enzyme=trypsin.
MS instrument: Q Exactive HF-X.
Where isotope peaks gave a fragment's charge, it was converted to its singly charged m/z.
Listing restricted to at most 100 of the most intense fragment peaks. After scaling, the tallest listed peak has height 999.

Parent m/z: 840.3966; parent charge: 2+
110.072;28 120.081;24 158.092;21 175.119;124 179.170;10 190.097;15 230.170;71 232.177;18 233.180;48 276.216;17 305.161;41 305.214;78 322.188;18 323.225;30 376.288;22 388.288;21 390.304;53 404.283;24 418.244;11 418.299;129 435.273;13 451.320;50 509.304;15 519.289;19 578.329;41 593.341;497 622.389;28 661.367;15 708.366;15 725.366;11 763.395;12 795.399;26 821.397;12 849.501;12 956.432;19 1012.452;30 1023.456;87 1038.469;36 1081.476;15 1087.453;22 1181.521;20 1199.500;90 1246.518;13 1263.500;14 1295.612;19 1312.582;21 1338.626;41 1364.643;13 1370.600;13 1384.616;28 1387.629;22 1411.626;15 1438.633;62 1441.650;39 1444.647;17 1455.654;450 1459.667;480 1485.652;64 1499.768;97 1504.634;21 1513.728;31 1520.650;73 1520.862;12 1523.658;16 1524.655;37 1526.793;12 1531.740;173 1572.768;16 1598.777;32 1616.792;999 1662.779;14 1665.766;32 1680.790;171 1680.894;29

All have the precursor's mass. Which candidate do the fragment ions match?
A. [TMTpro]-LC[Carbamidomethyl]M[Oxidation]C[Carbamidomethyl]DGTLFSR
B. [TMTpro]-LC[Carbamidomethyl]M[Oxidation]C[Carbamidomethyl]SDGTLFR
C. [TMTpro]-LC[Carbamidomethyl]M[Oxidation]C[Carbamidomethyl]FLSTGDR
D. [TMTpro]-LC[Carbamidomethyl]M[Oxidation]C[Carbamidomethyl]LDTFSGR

The answer is B. Matches among the b and y ions: 5 for A, 10 for B, 5 for C and 5 for D.

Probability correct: 0.99
Annotation: 593.341 = y5 | 418.299 = b1 | 175.119 = y1 | 1023.456 = b6-CH4SO | 305.214 = intact tag | 390.304 = a1 | 578.329 = b2 | 305.161 = y2-NH3 | 1038.469 = y9-CH4SO | 795.399 = y7 | 120.081 = imm F | 1087.453 = b6 | 158.092 = y1-NH3 | 1181.521 = b8-CH4SO | 519.289 = y4-NH3 | 322.188 = y2 | 708.366 = y6 | 661.367 = b3-CH4SO | 435.273 = y3 | 821.397 = b4-CH4SO | 418.244 = y3-NH3 | 725.366 = b3